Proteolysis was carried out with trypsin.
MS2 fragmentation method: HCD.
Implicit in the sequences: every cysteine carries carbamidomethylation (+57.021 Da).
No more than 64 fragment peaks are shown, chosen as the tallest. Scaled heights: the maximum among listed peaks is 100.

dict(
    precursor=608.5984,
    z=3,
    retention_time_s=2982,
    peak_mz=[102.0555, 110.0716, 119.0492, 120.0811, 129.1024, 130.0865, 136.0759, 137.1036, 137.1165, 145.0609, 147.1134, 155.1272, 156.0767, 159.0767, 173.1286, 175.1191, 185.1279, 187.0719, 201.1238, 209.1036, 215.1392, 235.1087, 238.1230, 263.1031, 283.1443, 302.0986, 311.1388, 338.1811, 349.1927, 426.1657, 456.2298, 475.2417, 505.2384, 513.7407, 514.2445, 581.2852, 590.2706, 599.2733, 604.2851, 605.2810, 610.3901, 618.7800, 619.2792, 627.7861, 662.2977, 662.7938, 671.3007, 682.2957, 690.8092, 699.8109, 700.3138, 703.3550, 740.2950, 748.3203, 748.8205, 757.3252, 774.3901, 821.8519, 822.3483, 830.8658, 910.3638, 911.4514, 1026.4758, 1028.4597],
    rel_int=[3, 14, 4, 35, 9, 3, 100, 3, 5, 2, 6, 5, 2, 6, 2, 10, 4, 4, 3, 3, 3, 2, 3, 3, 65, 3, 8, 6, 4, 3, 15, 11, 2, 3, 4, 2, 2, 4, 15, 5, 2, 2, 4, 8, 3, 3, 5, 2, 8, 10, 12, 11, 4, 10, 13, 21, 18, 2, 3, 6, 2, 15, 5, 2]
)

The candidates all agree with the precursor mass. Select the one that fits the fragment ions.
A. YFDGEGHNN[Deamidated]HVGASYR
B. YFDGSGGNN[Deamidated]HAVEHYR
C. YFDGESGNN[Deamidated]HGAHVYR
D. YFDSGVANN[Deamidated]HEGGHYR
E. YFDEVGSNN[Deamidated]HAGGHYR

B = YFDGSGGNN[Deamidated]HAVEHYR. The number of matched b and y ions is 8 for A, 19 for B, 8 for C, 10 for D and 9 for E.

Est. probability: 99%
Labelled peaks: {"102.0555": "E immonium", "110.0716": "H immonium", "120.0811": "F immonium", "136.0759": "Y immonium", "145.0609": "int(GS)", "175.1191": "y1", "209.1036": "int(HA)", "235.1087": "int(FD-CO)", "238.1230": "y3^2+", "263.1031": "int(FD)", "283.1443": "a2", "311.1388": "b2", "338.1811": "y2", "426.1657": "b3", "456.2298": "y7^2+", "475.2417": "y3", "513.7407": "y8^2+", "514.2445": "y8^2+ M+1", "590.2706": "y10-H2O^2+", "599.2733": "y10^2+", "604.2851": "y4", "618.7800": "y11-H2O^2+", "627.7861": "y11^2+", "662.2977": "y12-H2O^2+", "662.7938": "y12-NH3^2+", "671.3007": "y12^2+", "690.8092": "y13-H2O^2+", "699.8109": "y13^2+", "700.3138": "y13^2+ M+1", "703.3550": "y5", "748.3203": "y14-H2O^2+", "748.8205": "y14-H2O^2+ M+1", "757.3252": "y14^2+", "774.3901": "y6", "821.8519": "y15-H2O^2+", "822.3483": "y15-NH3^2+", "830.8658": "y15^2+", "911.4514": "y7", "1026.4758": "y8"}